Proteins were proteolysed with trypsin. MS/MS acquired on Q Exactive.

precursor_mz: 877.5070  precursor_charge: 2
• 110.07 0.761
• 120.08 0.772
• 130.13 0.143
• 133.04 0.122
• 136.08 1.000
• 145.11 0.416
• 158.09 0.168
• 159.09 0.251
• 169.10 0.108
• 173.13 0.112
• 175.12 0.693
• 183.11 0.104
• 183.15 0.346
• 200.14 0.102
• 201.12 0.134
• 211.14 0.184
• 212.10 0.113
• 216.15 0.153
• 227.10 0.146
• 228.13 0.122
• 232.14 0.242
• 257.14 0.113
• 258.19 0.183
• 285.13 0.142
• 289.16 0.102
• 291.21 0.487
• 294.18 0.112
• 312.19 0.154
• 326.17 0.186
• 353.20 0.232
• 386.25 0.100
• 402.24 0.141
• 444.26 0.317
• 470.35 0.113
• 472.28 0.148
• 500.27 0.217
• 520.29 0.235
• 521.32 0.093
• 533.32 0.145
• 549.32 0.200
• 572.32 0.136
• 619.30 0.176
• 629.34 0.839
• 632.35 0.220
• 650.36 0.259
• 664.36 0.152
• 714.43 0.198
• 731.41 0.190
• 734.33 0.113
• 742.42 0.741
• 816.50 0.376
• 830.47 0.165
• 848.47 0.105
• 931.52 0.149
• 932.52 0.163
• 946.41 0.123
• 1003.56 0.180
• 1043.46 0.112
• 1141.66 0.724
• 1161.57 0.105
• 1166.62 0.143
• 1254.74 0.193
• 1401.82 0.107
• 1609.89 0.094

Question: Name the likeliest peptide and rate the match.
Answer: (+144.10)-AHFLPLDLASLASVR - very strong, 99%

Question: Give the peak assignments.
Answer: imm. H (110.07), imm. F (120.08), tag ion (145.11), y1-NH3 (158.09), y1 (175.12), b1 (216.15), int. PLD (326.17), b2 (353.20), a3 (472.28), b3 (500.27), y8 (816.50), y9 (931.52), y9+i (932.52), y11 (1141.66), y12 (1254.74), y13 (1401.82)

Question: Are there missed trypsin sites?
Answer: No missed sites.